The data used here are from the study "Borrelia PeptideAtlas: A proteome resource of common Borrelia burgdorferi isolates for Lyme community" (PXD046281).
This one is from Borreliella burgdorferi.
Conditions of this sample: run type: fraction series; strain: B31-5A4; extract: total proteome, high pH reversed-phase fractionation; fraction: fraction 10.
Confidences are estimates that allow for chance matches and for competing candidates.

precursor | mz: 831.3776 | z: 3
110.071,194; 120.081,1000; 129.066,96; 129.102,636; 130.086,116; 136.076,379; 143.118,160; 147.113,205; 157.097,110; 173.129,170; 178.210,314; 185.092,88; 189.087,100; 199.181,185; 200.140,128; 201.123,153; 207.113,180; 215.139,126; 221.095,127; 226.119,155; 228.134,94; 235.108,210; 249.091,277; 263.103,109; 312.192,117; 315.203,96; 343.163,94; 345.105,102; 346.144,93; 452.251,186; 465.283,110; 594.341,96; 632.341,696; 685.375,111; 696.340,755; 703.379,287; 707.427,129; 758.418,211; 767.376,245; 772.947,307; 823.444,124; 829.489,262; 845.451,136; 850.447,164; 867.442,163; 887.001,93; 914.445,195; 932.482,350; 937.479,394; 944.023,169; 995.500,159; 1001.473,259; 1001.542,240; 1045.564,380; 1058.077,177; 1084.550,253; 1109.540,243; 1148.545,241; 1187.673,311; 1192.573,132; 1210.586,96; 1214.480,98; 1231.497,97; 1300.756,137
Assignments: none made
Shortlist: unknown
Precursor neutral mass: 2491.111 Da